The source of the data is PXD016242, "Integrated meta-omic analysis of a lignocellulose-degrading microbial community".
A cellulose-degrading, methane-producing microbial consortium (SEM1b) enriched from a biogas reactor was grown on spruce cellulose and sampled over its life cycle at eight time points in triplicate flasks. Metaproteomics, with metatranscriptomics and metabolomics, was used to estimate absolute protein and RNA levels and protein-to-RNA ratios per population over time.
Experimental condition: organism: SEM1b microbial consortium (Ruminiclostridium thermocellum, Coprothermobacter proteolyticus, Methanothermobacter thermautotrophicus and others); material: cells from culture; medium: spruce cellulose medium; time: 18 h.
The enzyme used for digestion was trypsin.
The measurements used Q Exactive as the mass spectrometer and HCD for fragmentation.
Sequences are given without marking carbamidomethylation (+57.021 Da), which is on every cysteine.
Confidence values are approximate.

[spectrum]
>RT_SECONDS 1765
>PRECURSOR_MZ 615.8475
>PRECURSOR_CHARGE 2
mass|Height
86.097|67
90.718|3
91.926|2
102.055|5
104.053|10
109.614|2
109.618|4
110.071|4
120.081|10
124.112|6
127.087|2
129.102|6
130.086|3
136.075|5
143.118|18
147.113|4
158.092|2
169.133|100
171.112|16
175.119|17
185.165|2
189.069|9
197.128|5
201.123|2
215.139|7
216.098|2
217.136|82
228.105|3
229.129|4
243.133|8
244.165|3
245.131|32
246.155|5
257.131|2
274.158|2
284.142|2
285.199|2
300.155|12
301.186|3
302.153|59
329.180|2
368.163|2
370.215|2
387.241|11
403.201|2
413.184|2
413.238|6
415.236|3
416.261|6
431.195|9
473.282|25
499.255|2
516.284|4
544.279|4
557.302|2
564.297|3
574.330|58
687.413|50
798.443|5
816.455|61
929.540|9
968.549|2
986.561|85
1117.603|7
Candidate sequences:
* LMGLEITGGIAR, probability 0.99
Modified residues: none; Elemental formula: C53H95N15O16S; Calculated mass: 1229.6802 Da; Error: +0.2 ppm; Backbone bonds with an ion: 10 of 11; From protein: Aminomethyltransferase (gcvT, B5Y9D5); Organism: Coprothermobacter proteolyticus; Measured neutral mass: 1229.680 Da; Order not fixed by the main ion series: G9-I10
Interpreted peaks:
86.10  imm. L/I
102.06  imm. E
104.05  imm. M
143.12  int GL-CO
158.09  y1-NH3
171.11  int GL
175.12  y1
189.07  int MG
197.13  int IT-H2O
215.14  int IT
216.10  int TGG
217.14  a2
229.13  y2-NH3
243.13  int LE
245.13  b2
246.16  y2
274.16  a3
284.14  b3-H2O
300.16  int GLE
302.15  b3
329.18  int ITGG
387.24  a4
413.24  int GLEI
415.24  b4
416.26  y4
431.20  int MGLE
473.28  y5
516.28  a5
544.28  b5
557.30  y6-NH3
574.33  y6
687.41  y7
798.44  y8-H2O
816.46  y8
929.54  y9
968.55  y10-H2O
986.56  y10
1117.60  y11